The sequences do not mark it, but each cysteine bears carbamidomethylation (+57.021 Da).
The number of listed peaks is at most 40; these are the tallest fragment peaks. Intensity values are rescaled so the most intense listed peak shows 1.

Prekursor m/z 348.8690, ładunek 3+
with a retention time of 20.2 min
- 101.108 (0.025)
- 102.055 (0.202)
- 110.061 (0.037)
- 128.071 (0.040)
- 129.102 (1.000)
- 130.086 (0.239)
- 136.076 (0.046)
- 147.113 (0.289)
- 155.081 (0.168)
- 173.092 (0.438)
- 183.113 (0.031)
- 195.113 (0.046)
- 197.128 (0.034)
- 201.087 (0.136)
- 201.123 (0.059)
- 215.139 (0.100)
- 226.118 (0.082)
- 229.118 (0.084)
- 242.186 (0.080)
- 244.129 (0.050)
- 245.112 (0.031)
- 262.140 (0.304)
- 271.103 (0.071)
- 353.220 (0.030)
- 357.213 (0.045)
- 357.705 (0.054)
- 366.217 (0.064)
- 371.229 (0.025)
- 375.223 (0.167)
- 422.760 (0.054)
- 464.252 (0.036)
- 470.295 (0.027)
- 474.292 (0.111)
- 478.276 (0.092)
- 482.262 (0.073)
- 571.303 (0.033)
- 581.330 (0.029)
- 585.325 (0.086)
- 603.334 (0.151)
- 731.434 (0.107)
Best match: AELKEVLDK - very high
Modifications: none | Theoretical neutral mass: 1043.5863 Da | Intensity explained: 83% | Bond coverage: 7 of 8 | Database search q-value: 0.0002 | Residues whose order the peaks leave open: A1-E2
Annotation: {"y(1)": 147.113, "y(2)": 262.140, "y(3)": 375.223, "y(4)": 474.292, "y(5)": 603.334, "y(6)": 731.434, "y(6)^2": 366.217, "y(7)^2": 422.760, "b(2)": 201.087, "b(5)": 571.303, "y(1)-H2O": 129.102, "y(1)-NH3": 130.086, "y(2)-H2O": 244.129, "y(2)-NH3": 245.112, "y(3)-H2O": 357.213, "y(5)-H2O": 585.325, "y(6)-NH3^2": 357.705, "y(8)-H2O^2": 478.276, "a(2)": 173.092, "EV-CO internal": 201.123, "EV internal": 229.118, "LK internal": 242.186, "ELK-H2O internal": 353.220, "ELK internal": 371.229, "LKEV internal": 470.295, "immonium K": 101.108, "immonium E": 102.055}

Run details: The sample comes from Salmo salar. Sample details: material: blood serum. Enzyme: trypsin. Acquisition: HCD on Q Exactive.